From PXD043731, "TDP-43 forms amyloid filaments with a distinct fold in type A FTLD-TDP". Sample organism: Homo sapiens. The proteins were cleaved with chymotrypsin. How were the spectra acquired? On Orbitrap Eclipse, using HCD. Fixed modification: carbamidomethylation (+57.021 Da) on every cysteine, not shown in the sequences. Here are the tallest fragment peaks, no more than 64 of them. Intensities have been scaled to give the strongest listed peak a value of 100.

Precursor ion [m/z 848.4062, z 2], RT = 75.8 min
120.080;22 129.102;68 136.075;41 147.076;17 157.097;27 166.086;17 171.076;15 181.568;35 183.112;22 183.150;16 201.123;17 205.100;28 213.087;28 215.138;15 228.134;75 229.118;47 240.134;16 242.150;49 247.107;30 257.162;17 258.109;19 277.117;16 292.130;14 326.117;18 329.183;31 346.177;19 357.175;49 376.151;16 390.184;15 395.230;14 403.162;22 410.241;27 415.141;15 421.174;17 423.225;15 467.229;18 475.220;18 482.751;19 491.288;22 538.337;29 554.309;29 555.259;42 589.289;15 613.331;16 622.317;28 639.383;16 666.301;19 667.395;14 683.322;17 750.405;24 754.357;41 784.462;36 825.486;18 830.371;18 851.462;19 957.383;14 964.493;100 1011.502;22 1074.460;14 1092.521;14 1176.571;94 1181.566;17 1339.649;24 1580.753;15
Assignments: 120.080 imm(F), 136.075 imm(Y), 166.086 y1, 228.134 b3, 326.117 y2, 329.183 a4, 357.175 b4, 376.151 internal YPD, 390.184 internal KTC, 410.241 internal PIAQ, 423.225 internal PDPI, 482.751 y8^2, 538.337 internal PIAQK, 555.259 y4, 622.317 internal PDPIAQ, 639.383 internal PIAQKT, 666.301 y5-NH3, 683.322 y5, 754.357 y6, 964.493 y8, 1176.571 y10, 1339.649 y11
Potential peptides: {"GAVEYPDPIAQKTCF": "99%"}
Modified residues: only the fixed ones
Molecular formula: C76H114N18O24S
Theoretical neutral mass: 1694.7974 Da
Mass error: +0.3 ppm
Explained intensity: 45%
Bonds covered: 9 of 14
From protein: Exportin-T (XPOT, O43592)
Position in protein: 832-846
Stretches of unproven order: G1-V3, P6-D7, P8-I9, K12-T13